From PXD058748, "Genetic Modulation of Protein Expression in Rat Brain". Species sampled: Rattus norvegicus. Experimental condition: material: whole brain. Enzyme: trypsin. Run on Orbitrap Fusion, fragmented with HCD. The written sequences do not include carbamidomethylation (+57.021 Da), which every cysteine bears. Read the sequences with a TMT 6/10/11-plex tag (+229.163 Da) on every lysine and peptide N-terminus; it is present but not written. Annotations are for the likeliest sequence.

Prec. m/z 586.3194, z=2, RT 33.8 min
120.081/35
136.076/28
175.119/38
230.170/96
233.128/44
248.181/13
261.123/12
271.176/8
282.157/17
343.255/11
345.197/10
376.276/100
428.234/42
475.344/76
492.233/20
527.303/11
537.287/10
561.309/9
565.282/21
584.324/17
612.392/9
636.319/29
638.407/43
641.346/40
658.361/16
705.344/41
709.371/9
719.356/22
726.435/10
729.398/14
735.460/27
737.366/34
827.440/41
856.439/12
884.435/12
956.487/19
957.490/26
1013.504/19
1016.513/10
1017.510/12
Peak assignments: y1 175.119, y7 827.440, b1 345.197, b3 565.282, b4 636.319, b5 737.366, b6 884.435, y2-NH3 271.176, b5-H2O 719.356, a3 537.287, a5 709.371, a6 856.439, imm(F) 120.081, imm(Y) 136.076, intact tag 230.170
Proposed peptide: DGYATFLR
Confidence: 99%
Alternatives: none found
Modified residues: only the fixed ones; Molecular formula: C51[13C]4H83N12[15N]O15; Cleavages seen: 6 of 7; Protein's organism: Rattus norvegicus; Measured neutral mass: 1170.624 Da; Order not fixed by the main ion series: G2-Y3